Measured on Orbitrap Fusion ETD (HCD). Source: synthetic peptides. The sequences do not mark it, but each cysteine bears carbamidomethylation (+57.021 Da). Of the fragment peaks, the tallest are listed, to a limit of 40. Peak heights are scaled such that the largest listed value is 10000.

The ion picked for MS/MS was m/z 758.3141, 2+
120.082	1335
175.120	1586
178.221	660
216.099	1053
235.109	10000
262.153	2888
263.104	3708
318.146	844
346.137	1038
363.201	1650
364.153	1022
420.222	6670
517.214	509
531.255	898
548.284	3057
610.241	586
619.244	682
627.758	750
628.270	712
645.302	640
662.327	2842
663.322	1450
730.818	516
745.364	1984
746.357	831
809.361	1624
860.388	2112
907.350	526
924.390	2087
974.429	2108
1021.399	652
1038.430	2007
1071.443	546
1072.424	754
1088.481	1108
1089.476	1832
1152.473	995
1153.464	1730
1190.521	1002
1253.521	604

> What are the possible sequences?
DFTNNDM[+15.9949]NQGTSR
P(correct): 0.99
Could also be: none

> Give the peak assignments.
235.109 (a2), 420.222 (y4), 263.104 (b2), 548.284 (y5), 262.153 (y2), 662.327 (y6), 860.388 (y8-CH4SO), 974.429 (y9-CH4SO), 924.390 (y8), 1038.430 (y9), 745.364 (y7-CH4SO), 363.201 (y3), 809.361 (y7), 175.120 (y1), 663.322 (y6 13C), 120.082 (F immonium), 1088.481 (y10-CH4SO), 216.099 (int(TN)), 346.137 (b3-H2O), 364.153 (b3), 1152.473 (y10), 531.255 (y5-NH3), 746.357 (y7-CH4SO 13C), 1021.399 (y9-NH3), 645.302 (y6-NH3), 1253.521 (y11)